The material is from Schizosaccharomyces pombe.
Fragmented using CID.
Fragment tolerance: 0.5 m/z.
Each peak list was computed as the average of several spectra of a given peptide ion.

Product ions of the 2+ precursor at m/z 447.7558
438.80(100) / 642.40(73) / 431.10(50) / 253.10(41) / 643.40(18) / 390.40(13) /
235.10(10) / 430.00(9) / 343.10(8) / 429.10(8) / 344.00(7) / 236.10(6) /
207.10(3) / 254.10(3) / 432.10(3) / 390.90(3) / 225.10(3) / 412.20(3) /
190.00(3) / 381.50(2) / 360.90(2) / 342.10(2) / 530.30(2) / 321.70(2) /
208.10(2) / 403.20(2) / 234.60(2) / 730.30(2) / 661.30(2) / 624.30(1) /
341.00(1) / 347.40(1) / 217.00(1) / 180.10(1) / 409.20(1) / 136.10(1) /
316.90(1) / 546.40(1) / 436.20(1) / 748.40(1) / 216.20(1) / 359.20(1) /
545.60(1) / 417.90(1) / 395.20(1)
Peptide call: DHPVVISK (confidence 99%)
Mods: none; Molecular formula: C40H67N11O12; Theoretical neutral mass: 893.4971 Da; Organism: Schizosaccharomyces pombe
Interpreted peaks: 438.80 [prec-H2O^2], 642.40 [y6], 431.10 [b4-H2O], 253.10 [b2], 390.40 [y7^2], 235.10 [b2-H2O], 432.10 [b4-H2O+i], 225.10 [a2]